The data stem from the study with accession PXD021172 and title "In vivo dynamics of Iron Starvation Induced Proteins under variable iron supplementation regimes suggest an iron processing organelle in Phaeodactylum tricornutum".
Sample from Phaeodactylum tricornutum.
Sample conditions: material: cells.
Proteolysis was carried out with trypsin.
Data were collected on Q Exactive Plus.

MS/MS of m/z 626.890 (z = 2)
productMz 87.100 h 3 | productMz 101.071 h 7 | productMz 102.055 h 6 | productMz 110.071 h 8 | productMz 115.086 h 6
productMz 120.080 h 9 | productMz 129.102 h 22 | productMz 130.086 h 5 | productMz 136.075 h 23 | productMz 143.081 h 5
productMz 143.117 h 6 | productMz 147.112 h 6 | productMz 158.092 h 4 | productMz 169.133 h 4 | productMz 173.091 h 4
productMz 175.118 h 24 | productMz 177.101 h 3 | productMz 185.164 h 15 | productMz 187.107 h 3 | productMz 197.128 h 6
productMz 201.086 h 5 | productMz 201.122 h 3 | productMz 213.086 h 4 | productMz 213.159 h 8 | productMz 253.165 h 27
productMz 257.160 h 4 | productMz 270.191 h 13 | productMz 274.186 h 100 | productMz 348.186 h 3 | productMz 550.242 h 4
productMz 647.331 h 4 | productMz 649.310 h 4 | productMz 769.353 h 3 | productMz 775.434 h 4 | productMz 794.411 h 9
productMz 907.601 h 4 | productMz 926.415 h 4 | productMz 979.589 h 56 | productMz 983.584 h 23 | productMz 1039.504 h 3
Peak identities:
175.118 y1 +R
274.186 y2 +V
983.584 y9
270.191 b2 +IR
979.589 b9
158.092 y1-17
257.160 y2-17
253.165 b2-17
169.133 int. PV-28
197.128 int. PV
201.122 int. VT
Leading candidate: IRPVVVVTDVR
Reliability: fairly confident, 90%
Formula: C56H101N17O15 | Matched intensity: 58% | Bonds covered: 3 of 10 | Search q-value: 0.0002 | Neutral mass: 1251.765 Da